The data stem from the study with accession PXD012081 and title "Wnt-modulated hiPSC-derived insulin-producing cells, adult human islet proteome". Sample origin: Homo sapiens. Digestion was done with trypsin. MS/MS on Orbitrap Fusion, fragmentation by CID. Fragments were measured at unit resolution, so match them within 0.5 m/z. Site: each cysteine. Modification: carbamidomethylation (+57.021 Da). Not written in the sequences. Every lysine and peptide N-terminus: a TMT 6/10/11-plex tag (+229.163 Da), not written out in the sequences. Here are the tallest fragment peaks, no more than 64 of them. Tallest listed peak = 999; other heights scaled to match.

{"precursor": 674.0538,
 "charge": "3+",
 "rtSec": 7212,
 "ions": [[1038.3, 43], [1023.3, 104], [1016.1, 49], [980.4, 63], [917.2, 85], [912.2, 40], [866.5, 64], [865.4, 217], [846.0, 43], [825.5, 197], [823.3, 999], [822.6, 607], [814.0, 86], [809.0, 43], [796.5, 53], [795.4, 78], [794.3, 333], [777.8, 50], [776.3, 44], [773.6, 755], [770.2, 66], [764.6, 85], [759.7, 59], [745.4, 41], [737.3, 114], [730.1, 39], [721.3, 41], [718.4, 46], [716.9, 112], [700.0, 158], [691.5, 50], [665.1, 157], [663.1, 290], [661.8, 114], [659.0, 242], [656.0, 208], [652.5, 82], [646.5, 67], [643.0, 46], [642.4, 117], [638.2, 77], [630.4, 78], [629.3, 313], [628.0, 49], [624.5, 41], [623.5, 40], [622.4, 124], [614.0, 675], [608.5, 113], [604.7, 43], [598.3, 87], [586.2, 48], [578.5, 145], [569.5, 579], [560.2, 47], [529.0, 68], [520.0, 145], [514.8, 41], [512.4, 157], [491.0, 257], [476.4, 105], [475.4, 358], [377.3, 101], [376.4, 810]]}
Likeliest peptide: QASLPVSGSVAGDFVK (99%)
Modified residues: only the fixed ones
Molecular formula: C85[13C]8H152N20[15N]2O27
Precursor mass error: -0.5 ppm
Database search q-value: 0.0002
From protein: Serine/threonine-protein kinase WNK2 (WNK2, Q9Y3S1)
Protein positions: 1860-1875
Stretches of unproven order: Q1-L4, P5-V6, S7-V10
Identified fragments: 376.4 y1 | 377.3 y1 iso1 | 475.4 y2 | 476.4 y2 iso1 | 520.0 b9-H2O++ | 569.5 b10-H2O++ | 578.5 b10++ | 598.3 y10++ | 614.0 b11++ | 622.4 y3 | 623.5 y3 iso1 | 629.3 b4 | 630.4 b4 iso1 | 642.4 b12++ | 700.0 b13++ | 737.3 y4 | 764.6 b14-H2O++ | 773.6 b14++ | 794.3 y5 | 795.4 y5 iso1 | 814.0 b15-H2O++ | 823.3 b15++ | 825.5 b6 | 865.4 y6 | 866.5 y6 iso1